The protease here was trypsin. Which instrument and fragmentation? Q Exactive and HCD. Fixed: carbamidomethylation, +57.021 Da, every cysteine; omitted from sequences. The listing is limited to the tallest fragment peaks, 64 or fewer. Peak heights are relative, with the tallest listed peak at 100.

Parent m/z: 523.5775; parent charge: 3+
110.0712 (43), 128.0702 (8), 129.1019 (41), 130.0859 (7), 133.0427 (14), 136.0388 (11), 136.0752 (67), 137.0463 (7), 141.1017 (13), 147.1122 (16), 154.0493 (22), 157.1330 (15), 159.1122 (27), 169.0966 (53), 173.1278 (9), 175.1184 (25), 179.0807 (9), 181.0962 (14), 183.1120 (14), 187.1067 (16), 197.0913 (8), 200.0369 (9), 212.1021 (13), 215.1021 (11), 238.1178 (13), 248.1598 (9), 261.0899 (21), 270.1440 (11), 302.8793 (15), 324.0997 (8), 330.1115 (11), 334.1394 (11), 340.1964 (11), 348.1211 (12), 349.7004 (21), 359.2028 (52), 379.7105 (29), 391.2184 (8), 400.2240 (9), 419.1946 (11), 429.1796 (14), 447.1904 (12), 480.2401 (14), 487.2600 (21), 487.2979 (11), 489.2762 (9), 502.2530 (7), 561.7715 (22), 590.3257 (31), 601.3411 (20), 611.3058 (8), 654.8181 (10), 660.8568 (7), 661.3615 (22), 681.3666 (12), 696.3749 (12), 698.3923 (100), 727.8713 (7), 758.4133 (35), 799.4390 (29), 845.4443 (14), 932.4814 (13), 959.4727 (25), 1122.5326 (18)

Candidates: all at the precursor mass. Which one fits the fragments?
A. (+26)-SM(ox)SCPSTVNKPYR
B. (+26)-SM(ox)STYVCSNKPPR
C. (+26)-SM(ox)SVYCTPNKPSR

C - (+26)-SM(ox)SVYCTPNKPSR. b and y ions matched in the spectrum: 5 for A, 7 for B and 17 for C.

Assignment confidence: fairly high, 90%
Interpreted peaks: 175.1184 [y1] | 359.2028 [y3] | 487.2979 [y4] | 601.3411 [y5] | 698.3923 [y6] | 349.7004 [y6^2+] | 799.4390 [y7] | 400.2240 [y7^2+] | 959.4727 [y8] | 480.2401 [y8^2+] | 1122.5326 [y9] | 561.7715 [y9^2+] | 611.3058 [y10^2+] | 654.8181 [y11^2+] | 261.0899 [b2] | 348.1211 [b3] | 447.1904 [b4] | 681.3666 [y6-NH3] | 391.2184 [y7-H2O^2+] | 197.0913 [b2-CH4SO] | 330.1115 [b3-H2O] | 429.1796 [b4-H2O] | 419.1946 [a4] | 159.1122 [int. SV-CO] | 169.0966 [int. SV-H2O] | 187.1067 [int. SV] | 212.1021 [int. PN] | 324.0997 [int. YC] | 340.1964 [int. PNK] | 133.0427 [imm C(cam)] | 136.0752 [imm Y]